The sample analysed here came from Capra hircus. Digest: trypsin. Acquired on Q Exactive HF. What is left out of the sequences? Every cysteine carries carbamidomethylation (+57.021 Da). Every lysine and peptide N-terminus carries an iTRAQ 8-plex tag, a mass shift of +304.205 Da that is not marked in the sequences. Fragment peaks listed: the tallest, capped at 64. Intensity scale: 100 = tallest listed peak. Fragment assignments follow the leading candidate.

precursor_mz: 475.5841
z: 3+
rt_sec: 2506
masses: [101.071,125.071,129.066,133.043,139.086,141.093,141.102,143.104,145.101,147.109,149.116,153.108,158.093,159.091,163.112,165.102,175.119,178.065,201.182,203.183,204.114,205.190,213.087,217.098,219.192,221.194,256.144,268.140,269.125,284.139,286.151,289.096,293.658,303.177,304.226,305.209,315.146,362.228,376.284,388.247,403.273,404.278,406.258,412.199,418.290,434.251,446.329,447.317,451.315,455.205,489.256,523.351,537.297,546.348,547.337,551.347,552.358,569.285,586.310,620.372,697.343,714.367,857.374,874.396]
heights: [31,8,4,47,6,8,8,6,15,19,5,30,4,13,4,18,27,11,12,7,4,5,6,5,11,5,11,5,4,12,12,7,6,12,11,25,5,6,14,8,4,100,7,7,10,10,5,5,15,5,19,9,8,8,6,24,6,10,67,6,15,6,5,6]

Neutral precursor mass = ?
Multiplying (m/z − 1.00728) by 3 gives a neutral mass of 1423.730 Da.

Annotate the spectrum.
404.28	b1
586.31	y4
133.04	imm C(cam)
101.07	imm Q
175.12	y1
551.35	b2
489.26	y3
697.34	y5-NH3
376.28	a1
159.09	imm W
284.14	internal PW
303.18	y2
286.15	y2-NH3
256.14	internal PW-CO
569.29	y4-NH3
523.35	a2
412.20	internal QPW
289.10	internal CQ
874.40	y6
714.37	y5
293.66	y4++
315.15	internal WQ
857.37	y6-NH3
158.09	y1-NH3

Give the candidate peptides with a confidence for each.
VFCQPWQR - confident

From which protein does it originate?
Complement factor I (CFI, A0A452DTU9), residues 120 to 127; it is shared, with other genes numbering 1.

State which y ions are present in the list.
y1, y2, y3, y4, y5 and y6.